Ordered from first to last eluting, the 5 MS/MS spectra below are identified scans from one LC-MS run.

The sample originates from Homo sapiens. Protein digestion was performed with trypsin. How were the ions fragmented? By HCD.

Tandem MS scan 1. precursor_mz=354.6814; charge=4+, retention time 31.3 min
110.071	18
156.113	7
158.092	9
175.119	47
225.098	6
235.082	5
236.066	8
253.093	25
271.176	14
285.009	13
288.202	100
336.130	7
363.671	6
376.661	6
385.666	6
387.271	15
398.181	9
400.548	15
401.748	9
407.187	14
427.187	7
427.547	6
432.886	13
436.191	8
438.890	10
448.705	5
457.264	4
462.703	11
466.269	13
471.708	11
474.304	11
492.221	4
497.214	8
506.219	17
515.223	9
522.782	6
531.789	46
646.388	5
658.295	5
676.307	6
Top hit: TDHMERTASVLR
Est. probability: 99%
Fragment matches: 110.071 Imm-H, 158.092 y1-NH3, 175.119 y1, 225.098 internal-DH-CO, 253.093 internal-DH, 271.176 y2-NH3, 288.202 y2, 336.130 b3-H2O, 376.661 b6-H2O^2+, 385.666 b6^2+, 387.271 y3, 400.548 y10^3+, 401.748 y7^2+, 427.187 b7-H2O^2+, 436.191 b7^2+, 438.890 y11^3+, 457.264 y8-H2O^2+, 462.703 b8-H2O^2+, 466.269 y8^2+, 471.708 b8^2+, 474.304 y4, 506.219 b9-H2O^2+, 515.223 b9^2+, 522.782 y9-H2O^2+, 531.789 y9^2+, 646.388 y6

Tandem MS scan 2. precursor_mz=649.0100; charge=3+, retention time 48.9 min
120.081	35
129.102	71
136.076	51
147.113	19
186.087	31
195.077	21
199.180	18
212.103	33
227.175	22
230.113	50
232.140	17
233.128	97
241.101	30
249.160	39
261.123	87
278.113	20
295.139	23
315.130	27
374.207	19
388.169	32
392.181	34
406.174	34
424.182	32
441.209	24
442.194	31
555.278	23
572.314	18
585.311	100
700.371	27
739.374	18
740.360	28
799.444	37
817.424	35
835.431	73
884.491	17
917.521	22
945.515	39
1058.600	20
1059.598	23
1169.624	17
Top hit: (-17.03)-QTTQINAELKPYITEGR
Est. probability: 90%
Fragment matches: 136.076 Imm-Y, 195.077 b2-H2O, 232.140 y2, 315.130 internal-NAE, 374.207 internal-PYI, 424.182 b4-H2O, 442.194 b4, 555.278 b5, 740.360 b7, 817.424 y7-H2O, 835.431 y7, 945.515 y8-H2O, 1058.600 y9-H2O, 1059.598 y9-H2O M+1

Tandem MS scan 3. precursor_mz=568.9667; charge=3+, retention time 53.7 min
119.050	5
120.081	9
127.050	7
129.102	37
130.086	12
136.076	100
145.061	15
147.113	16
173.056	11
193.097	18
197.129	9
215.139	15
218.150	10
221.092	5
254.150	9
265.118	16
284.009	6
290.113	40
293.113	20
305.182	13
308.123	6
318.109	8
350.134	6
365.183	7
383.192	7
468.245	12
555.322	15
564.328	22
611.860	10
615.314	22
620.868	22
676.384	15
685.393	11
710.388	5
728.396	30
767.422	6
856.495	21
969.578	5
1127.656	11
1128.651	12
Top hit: N(+0.98)GYEIGTIKLFYSAK
Est. probability: 99%
Fragment matches: 120.081 Imm-F, 129.102 y1-H2O, 130.086 y1-NH3, 136.076 Imm-Y, 145.061 a2, 147.113 y1, 173.056 b2, 193.097 internal-GY-CO, 197.129 internal-TI-H2O, 215.139 internal-TI, 218.150 y2, 221.092 internal-GY, 265.118 internal-YE-CO, 293.113 internal-YE, 305.182 y3, 308.123 a3, 318.109 b3-H2O, 350.134 internal-GYE, 468.245 y4, 555.322 y10-H2O^2+, 564.328 y10^2+, 611.860 y11-H2O^2+, 615.314 y5, 620.868 y11^2+, 676.384 y12-H2O^2+, 685.393 y12^2+, 710.388 y6-H2O, 728.396 y6, 856.495 y7, 969.578 y8

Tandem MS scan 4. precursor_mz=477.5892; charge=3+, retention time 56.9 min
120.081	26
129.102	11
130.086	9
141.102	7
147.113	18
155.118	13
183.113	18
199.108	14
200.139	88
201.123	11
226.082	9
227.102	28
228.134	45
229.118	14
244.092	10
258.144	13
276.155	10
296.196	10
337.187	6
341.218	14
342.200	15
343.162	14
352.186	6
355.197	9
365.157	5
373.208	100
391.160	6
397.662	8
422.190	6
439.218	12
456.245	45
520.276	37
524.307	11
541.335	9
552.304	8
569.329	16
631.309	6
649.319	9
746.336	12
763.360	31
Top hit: NILDLVNEFPEK
Est. probability: 99%
Fragment matches: 120.081 Imm-F, 129.102 y1-H2O, 130.086 y1-NH3, 147.113 y1, 199.108 internal-PE-CO, 200.139 a2, 201.123 internal-LD-CO, 226.082 internal-NE-H2O, 227.102 internal-PE, 228.134 b2, 229.118 internal-LD, 244.092 internal-NE, 258.144 y2-H2O, 276.155 y2, 341.218 b3, 342.200 internal-ILD, 343.162 internal-VNE, 355.197 y3-H2O, 373.208 y3, 391.160 internal-NEF, 439.218 b4-NH3, 456.245 b4, 520.276 y4, 541.335 a5, 552.304 b5-NH3, 569.329 b5, 631.309 y5-H2O, 649.319 y5, 746.336 y6-NH3, 763.360 y6

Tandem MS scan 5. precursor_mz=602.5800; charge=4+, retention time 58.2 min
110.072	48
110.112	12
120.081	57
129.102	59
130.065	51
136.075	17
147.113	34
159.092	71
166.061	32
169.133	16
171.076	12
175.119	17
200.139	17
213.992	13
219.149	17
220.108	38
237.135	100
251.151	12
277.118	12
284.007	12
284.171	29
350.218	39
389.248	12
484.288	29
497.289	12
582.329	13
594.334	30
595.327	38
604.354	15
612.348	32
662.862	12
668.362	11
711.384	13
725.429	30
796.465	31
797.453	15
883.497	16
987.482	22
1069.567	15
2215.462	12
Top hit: VHIFKPVSVQ(+0.98)AMWSALQSLHK
Est. probability: 90%
Not ruled out: VHIFKPVSVQAMWSALQSLHK via the M+1 peak, 5%
Fragment matches for the first candidate: 110.072 Imm-H, 120.081 Imm-F, 129.102 y1-H2O, 147.113 y1, 159.092 Imm-W, 237.135 b2, 251.151 internal-HI, 284.171 y2, 350.218 b3, 484.288 y4, 497.289 b4, 594.334 y5-H2O, 595.327 y5-NH3, 612.348 y5, 725.429 y6, 796.465 y7, 883.497 y8, 1069.567 y9